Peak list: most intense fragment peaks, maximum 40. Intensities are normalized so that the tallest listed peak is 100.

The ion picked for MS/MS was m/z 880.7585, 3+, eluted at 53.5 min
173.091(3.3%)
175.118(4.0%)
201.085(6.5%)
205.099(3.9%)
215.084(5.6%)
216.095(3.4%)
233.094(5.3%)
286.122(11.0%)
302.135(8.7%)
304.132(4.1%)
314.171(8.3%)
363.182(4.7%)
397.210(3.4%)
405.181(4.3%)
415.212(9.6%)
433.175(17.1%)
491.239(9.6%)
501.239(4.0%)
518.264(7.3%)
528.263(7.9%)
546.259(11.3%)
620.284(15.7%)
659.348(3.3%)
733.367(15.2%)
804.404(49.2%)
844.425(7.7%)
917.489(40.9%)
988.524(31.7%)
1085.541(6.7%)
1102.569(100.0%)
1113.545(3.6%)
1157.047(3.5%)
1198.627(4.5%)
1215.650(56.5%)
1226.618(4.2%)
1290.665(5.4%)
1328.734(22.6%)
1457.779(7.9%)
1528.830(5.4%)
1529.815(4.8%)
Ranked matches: no peptide assigned
Precursor neutral mass: 2639.254 Da

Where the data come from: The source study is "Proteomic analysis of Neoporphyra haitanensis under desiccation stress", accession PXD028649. Sample origin: Pyropia haitanensis. Sample details: material: thalli; treatment: desiccation to 5% relative water content. Proteins were subjected to digestion with trypsin. Spectra were recorded on Orbitrap Fusion Lumos using HCD fragmentation.